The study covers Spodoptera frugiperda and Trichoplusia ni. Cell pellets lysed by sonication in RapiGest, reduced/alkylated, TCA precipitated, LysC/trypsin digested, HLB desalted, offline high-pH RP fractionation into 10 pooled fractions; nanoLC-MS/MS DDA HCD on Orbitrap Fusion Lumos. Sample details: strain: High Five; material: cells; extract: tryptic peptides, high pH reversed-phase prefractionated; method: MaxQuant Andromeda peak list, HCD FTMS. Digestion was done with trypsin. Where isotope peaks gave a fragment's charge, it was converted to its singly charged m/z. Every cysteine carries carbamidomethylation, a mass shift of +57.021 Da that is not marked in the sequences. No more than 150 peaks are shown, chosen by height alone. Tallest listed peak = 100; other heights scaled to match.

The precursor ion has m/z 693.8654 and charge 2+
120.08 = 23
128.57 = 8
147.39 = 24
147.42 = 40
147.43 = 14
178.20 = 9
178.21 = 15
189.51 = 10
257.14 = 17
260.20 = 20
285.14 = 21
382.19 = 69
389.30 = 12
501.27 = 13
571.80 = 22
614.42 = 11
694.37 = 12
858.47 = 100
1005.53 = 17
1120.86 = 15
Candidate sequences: {"LMHFPTWVDLK": 0.90}
Chemical formula: C67H99N15O15S; Theoretical neutral mass: 1385.7166 Da; Error: -0.2 ppm; Intensity explained: 61%; Backbone bonds with an ion: 4 of 10; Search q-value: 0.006; Order taken from the database: L1-M2, P5-D9, L10-K11
Peak annotations: 120.08: immonium F, 257.14: internal HF-CO, 260.20: y2, 285.14: internal HF, 382.19: b3, 571.80: y9 2+, 858.47: y7, 1005.53: y8